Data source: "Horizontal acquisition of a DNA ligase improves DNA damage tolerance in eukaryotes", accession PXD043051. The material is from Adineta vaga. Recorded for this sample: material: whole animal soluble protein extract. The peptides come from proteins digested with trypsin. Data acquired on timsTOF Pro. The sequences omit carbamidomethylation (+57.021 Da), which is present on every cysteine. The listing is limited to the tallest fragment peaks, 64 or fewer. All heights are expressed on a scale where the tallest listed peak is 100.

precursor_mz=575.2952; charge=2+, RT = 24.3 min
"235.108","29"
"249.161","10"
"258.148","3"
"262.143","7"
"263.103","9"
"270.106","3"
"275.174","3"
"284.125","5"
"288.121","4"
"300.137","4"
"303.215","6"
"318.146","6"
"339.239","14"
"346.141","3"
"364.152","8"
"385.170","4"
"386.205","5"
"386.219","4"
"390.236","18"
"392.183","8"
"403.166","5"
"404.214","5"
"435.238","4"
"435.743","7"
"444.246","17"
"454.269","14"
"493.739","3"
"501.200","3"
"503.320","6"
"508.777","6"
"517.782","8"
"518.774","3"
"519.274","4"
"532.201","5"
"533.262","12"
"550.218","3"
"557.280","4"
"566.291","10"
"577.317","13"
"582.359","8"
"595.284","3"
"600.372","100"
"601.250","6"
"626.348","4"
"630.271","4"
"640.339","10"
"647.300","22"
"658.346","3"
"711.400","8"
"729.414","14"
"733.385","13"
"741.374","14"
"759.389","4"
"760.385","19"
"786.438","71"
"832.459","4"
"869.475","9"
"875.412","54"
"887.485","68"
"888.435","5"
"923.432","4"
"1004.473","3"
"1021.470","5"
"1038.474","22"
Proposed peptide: DFTGEPLKDK
Confidence: 99%
Elemental formula: C51H80N12O18
Calculated mass: 1148.5714 Da
Share of listed intensity explained: 60%
Cleavages seen: 8 of 9
Residues the ladder does not order: D9-K10
Fragment annotation: 600.372: y5, 786.438: y7, 887.485: y8, 235.108: a2, 390.236: y3, 444.246: y8(2+), 454.269: internal-PLKD, 339.239: internal-PLK, 729.414: y6, 566.291: prec-H2O(2+), 263.103: b2, 869.475: y8-H2O, 582.359: y5-H2O, 364.152: b3, 517.782: y9(2+), 711.400: y6-H2O, 262.143: y2, 508.777: y9-H2O(2+), 503.320: y4, 532.201: b5-H2O, 284.125: internal-GEP, 403.166: b4-H2O, 435.238: y8-H2O(2+), 288.121: internal-TGE, 385.170: internal-TGEP, 550.218: b5, 346.141: b3-H2O